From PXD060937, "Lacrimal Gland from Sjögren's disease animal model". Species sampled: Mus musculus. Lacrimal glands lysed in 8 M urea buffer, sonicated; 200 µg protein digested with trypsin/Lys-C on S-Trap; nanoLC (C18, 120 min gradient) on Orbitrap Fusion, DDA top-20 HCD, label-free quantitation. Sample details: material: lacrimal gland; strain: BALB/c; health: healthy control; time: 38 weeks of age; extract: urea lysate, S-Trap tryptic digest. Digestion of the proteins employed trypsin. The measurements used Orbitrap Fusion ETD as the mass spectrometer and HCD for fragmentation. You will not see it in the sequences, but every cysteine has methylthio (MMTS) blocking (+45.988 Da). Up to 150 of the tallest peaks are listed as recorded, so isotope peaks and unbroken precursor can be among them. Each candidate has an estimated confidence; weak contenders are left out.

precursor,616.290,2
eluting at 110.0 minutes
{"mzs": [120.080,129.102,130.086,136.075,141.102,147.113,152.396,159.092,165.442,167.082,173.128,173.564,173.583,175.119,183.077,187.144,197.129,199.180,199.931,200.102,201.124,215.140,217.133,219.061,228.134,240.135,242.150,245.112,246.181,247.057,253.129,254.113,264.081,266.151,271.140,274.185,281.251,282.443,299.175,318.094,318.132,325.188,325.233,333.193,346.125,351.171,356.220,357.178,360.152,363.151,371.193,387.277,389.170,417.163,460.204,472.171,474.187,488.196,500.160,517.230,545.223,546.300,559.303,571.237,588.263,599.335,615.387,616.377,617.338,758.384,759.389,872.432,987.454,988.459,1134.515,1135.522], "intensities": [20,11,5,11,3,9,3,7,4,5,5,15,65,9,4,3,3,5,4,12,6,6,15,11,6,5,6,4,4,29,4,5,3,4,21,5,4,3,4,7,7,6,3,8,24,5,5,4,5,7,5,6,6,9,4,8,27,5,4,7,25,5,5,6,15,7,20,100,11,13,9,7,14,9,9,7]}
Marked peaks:
120.080,Imm-F
217.133,a2
987.454,y9
758.384,y7
129.102,y1-18
988.459,y9 isotope
147.113,y1
1134.515,y10
759.389,y7 isotope
333.193,y2
1135.522,y10 isotope
159.092,Imm-W
872.432,y8
546.300,y5
130.086,y1-17
360.152,b3
Interpretation: PFDNPDGGVWK
Reliability: 95%
Molecular formula: C57H78N14O17
Matched intensity: 20%
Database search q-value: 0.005
Protein: Alpha-mannosidase 2 (Man2a1, P27046)
Residues: 138-148
Precursor neutral mass: 1230.565 Da
Order taken from the database: P5-D6, G7-V9